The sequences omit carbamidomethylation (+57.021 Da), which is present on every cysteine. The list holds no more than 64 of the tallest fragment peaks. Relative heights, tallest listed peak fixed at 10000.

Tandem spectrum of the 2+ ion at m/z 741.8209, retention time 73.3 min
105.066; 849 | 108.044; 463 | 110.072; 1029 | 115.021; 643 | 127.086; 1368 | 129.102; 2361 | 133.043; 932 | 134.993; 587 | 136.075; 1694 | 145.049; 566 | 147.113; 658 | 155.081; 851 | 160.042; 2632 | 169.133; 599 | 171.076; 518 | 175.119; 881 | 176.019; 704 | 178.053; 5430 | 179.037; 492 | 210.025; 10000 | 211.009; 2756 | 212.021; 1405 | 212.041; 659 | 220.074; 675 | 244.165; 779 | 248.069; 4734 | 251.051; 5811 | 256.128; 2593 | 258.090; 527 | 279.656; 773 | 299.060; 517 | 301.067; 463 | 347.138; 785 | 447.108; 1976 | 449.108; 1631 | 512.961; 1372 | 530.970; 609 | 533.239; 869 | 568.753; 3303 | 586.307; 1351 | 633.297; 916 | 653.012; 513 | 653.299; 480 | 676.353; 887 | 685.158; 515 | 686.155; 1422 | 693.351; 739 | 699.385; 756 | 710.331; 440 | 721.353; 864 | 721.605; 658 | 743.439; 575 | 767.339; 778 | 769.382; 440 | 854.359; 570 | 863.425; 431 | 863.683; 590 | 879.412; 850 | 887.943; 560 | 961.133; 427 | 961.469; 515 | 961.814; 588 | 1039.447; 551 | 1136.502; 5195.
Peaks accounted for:
129.102	y1-18
133.043	imm. C(cam)
147.113	y1
220.074	a2
244.165	y2
248.069	b2
347.138	b3
568.753	y10(2+)
693.351	y6
879.412	y8
1039.447	y9
1136.502	y10
Best hit: SCVPCADQSSFPK
Probability: 0.99
Chemical formula: C61H95N17O22S2
Precursor error: -0.4 ppm
Share of listed intensity explained: 25%
Bond coverage: 7 of 12
Protein's organism: Bos taurus
Measured neutral mass: 1481.627 Da
Peptide ends: one end was not made by the enzyme

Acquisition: Species listed for the study: Homo sapiens and Mus musculus. The protease here was trypsin. The measurements were made on Q Exactive.